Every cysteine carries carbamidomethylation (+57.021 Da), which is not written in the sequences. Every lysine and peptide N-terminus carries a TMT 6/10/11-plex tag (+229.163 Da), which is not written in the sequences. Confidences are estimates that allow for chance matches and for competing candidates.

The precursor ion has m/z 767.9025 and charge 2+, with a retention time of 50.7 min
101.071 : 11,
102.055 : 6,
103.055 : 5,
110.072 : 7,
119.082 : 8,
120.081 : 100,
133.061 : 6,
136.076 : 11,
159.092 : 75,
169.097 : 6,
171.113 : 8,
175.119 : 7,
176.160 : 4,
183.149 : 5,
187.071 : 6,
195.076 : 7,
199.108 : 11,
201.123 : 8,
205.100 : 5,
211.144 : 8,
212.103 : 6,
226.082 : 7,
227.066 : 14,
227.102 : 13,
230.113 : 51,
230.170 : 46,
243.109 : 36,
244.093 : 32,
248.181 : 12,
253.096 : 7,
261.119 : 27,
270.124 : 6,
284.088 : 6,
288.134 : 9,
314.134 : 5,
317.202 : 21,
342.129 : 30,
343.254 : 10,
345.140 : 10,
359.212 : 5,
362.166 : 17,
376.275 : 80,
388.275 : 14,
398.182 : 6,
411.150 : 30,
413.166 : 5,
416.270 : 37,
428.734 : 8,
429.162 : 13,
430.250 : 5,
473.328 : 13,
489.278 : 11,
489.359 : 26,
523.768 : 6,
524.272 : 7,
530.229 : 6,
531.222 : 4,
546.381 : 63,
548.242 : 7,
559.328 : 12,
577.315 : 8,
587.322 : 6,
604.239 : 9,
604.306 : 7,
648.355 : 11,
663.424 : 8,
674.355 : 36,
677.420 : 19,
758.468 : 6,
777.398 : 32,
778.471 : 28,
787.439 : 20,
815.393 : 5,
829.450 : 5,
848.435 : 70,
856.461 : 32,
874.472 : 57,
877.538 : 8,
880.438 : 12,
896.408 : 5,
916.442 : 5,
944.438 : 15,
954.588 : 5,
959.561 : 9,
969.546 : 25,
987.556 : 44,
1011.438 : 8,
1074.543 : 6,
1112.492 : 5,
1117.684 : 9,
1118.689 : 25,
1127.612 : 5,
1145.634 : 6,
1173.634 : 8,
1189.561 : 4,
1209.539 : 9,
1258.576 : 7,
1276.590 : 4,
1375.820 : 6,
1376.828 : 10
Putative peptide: LTDDISIWTQN
Estimated confidence: very strong
Monoisotopic mass: 1533.7878 Da; Explained intensity: 33%; Bond coverage: 9 of 10; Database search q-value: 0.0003; Cleavage: one end was not made by the enzyme; Stretches of unproven order: T2-D3
Assigned peaks:
101.071	Q immonium
133.061	y1
159.092	W immonium
230.170	whole tag
243.109	y2-H2O
244.093	y2-NH3
261.119	y2
343.254	b1
345.140	y3-NH3
362.166	y3
531.222	y4-NH3
548.242	y4
559.328	b3
674.355	b4
787.439	b5
856.461	b6-H2O
874.472	b6
959.561	a7
969.546	b7-H2O
987.556	b7
1145.634	a8
1173.634	b8

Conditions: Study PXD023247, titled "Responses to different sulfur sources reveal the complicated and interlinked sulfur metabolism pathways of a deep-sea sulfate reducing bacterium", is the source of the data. The biological material was derived from Oceanidesulfovibrio marinus. Sample conditions: run type: fraction series; strain: CS1; material: cells. Proteolytic enzyme: trypsin. Mass spectrometer: Q Exactive Plus. Fragmentation method: HCD.